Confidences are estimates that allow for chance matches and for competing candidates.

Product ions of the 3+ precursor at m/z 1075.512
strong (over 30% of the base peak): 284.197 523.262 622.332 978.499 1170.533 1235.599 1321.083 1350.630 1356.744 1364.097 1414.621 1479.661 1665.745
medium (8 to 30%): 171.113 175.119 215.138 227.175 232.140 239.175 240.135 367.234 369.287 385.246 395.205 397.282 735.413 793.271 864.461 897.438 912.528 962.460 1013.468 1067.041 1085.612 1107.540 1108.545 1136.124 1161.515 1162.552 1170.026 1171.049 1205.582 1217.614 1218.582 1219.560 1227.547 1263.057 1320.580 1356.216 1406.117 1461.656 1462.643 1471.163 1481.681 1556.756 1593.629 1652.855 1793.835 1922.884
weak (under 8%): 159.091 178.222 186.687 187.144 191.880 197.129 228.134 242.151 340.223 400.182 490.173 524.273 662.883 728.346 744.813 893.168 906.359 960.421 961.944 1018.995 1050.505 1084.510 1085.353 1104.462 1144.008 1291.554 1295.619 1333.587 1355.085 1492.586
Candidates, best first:
  LGLLTSDADC[Carbamidomethyl]E[Methyl]IEKWEDQENEIVQYGR | 80%
  LGLLTSDAD[Methyl]C[Carbamidomethyl]EIEKWEDQENEIVQYGR | 5%
  other | 15%
What each peak is (first sequence): 159.091 is immonium W, 171.113 is b2, 175.119 is y1, 187.144 is LT-CO internal, 197.129 is LT-H2O internal, 215.138 is LT internal, 227.175 is LL internal, 228.134 is VQ internal, 232.140 is y2, 284.197 is b3, 369.287 is a4, 385.246 is GLLT internal, 395.205 is y3, 397.282 is b4, 523.262 is y4, 622.332 is y5, 735.413 is y6, 864.461 is y7, 961.944 is y15²⁺, 978.499 is y8, 1107.540 is y9, 1108.545 is y9 isotope, 1161.515 is y18-NH3²⁺, 1170.026 is y18²⁺, 1170.533 is y18²⁺ isotope, 1218.582 is y10-NH3, 1227.547 is y19²⁺, 1235.599 is y10, 1263.057 is y20²⁺, 1320.580 is y21²⁺, 1321.083 is y21²⁺ isotope, 1333.587 is y11-NH3, 1350.630 is y11, 1355.085 is y22-H2O²⁺, 1364.097 is y22²⁺, 1406.117 is y23-NH3²⁺, 1414.621 is y23²⁺, 1461.656 is y12-H2O, 1462.643 is y12-NH3, 1471.163 is y24²⁺, 1479.661 is y12, 1665.745 is y13, 1793.835 is y14, 1922.884 is y15

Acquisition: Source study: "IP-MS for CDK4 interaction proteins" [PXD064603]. Sample origin: Homo sapiens. The sample: strain: HEK-293T; material: cells; genotype: Flag empty vector; treatment: anti-Flag immunoprecipitation; time: 48 h after transfection; extract: Flag M2-agarose pull-down, SDS-PAGE. Proteolysis was carried out with trypsin. The mass spectrometer used was Orbitrap Fusion Lumos, with HCD as the fragmentation method.